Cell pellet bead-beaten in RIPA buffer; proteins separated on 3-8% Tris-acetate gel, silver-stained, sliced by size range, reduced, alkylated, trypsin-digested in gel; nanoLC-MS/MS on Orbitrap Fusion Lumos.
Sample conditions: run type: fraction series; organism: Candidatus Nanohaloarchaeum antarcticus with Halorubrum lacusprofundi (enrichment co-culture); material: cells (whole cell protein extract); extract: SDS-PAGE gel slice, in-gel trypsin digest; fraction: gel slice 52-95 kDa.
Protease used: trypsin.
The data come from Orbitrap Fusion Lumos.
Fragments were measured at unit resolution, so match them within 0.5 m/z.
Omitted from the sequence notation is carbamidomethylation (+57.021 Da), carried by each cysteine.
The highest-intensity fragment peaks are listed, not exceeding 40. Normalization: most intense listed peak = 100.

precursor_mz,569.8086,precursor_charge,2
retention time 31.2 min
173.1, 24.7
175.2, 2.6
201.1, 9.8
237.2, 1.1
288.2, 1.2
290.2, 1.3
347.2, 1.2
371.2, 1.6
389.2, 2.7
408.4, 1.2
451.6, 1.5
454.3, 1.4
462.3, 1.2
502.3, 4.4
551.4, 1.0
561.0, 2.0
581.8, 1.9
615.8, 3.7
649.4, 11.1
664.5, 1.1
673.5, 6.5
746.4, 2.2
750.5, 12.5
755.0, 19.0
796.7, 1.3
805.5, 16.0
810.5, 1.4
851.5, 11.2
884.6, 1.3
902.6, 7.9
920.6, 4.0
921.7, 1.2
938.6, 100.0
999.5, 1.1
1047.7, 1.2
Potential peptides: {"TVSTTFLVDR": "99%"}
Mass error: -0.3 ppm
Bonds covered: 6 of 9
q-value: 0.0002
Order not shown by the fragments: T1-V2, L7-V8
Peak identities: 173.1 is a2, 175.2 is y1, 201.1 is b2, 288.2 is b3, 290.2 is y2, 502.3 is y4, 561.0 is precursor-H2O 2+, 649.4 is y5, 750.5 is y6 or b7, 851.5 is y7, 920.6 is y8-H2O, 921.7 is y8-H2O isotope, 938.6 is y8